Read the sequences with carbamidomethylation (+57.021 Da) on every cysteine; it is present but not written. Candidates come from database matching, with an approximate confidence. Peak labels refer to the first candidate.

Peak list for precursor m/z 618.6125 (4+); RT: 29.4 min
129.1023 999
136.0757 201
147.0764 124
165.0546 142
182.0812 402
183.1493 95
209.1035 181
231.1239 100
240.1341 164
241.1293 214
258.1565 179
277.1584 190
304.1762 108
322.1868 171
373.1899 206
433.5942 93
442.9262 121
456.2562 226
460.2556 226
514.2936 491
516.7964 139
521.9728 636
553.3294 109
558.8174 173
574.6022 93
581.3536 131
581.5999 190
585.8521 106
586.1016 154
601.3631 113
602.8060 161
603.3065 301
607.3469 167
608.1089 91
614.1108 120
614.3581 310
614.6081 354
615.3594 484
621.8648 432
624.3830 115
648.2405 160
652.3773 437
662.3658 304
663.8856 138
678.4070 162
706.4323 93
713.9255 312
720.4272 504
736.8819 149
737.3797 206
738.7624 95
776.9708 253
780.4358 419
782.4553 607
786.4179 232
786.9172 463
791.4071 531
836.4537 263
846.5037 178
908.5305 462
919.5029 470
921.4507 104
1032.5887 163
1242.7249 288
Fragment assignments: 209.1035 [internal HA], 241.1293 [b2-17], 258.1565 [b2], 277.1584 [b5^2+], 322.1868 [internal HAI], 442.9262 [b12^3+], 456.2562 [b4], 460.2556 [y7^2+], 514.2936 [b9-18^2+], 516.7964 [y8^2+], 521.9728 [y13^3+], 558.8174 [b10^2+], 614.1108 [prec-18^4+], 614.3581 [prec-17^4+], 614.6081 [prec-17^4+ M+1], 615.3594 [b11^2+], 621.8648 [y10^2+], 624.3830 [a6], 652.3773 [b6], 662.3658 [y5], 663.8856 [b12^2+], 678.4070 [y11^2+], 713.9255 [y12^2+], 720.4272 [b13^2+], 738.7624 [y19^3+], 776.9708 [b14^2+], 780.4358 [b7], 782.4553 [y13^2+], 791.4071 [y6], 846.5037 [y14^2+], 908.5305 [b8], 919.5029 [y7], 1032.5887 [y8], 1242.7249 [y10]
Best hit: TRPTPVQKHAIPIIKEKRDLM
Reliability: 99%
Modified residues: none; Elemental formula: C110H191N33O29S; Calculated mass: 2470.4206 Da; Precursor mass error: +0.1 ppm; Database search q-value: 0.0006; Stretches of unproven order: T1-R2, P3-T4, K17-M21

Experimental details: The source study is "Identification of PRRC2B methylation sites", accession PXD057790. The biological source of the sample is Homo sapiens. Proteins were cut into peptides with chymotrypsin. The fragmentation method was HCD, and the measurements were made on Q Exactive.